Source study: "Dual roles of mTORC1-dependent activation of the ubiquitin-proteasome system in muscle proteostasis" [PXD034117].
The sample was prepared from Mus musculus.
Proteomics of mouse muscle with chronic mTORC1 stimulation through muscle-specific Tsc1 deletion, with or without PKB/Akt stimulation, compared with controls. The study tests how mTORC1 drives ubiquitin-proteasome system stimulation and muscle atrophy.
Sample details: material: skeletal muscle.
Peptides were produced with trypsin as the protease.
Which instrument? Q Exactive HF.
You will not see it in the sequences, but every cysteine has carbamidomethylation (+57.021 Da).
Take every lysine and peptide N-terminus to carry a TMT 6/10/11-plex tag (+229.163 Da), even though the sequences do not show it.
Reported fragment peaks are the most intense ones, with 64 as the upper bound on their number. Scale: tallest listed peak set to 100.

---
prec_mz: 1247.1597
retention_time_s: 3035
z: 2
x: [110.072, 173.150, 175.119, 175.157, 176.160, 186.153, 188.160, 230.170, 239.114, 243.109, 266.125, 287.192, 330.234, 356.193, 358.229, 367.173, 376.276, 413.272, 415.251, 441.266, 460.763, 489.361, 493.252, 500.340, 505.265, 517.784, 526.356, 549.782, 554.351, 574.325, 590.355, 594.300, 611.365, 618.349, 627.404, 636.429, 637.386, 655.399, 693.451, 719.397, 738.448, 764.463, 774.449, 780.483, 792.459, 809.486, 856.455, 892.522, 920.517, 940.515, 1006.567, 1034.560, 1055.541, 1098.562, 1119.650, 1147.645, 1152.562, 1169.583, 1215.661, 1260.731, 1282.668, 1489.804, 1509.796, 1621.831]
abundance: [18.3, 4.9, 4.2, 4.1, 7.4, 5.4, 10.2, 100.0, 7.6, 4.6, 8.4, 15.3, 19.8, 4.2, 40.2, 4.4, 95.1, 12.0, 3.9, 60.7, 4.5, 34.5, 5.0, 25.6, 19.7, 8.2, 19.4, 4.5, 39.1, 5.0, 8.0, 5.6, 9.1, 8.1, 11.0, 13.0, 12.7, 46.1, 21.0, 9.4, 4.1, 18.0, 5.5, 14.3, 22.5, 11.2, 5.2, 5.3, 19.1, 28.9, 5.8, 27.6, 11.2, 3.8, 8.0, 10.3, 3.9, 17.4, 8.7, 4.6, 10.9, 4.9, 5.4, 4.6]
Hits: {"GAM[+15.9949]ITHQNIINDCSGFIK": "99%"}
Modified residues: oxidation on M3
Monoisotopic mass: 2492.2921 Da
Mass error: +5.1 ppm
Explained intensity: 75%
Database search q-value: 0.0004
Source protein: Long-chain-fatty-acid--CoA ligase 1 (Acsl1, P41216)
Neutral mass: 2492.305 Da
Peak assignments:
376.276  y1+
489.361  y2+
636.429  y3+
693.451  y4+
780.483  y5+
940.515  y6+
1055.541  y7+
1169.583  y8+
1282.668  y9+
1509.796  y11+
287.192  b1+
358.229  b2+
505.265  b3+
618.349  b4+
719.397  b5+
856.455  b6+
1098.562  b8+
1152.562  y8-NH3+
441.266  b3-CH4SO+
554.351  b4-CH4SO+
655.399  b5-CH4SO+
792.459  b6-CH4SO+
920.517  b7-CH4SO+
1034.560  b8-CH4SO+
1147.645  b9-CH4SO+
1260.731  b10-CH4SO+
1489.804  b12-CH4SO+
330.234  a2+
590.355  a4+
356.193  int QNI
367.173  int THQ
493.252  int HQNI
110.072  imm H
230.170  whole tag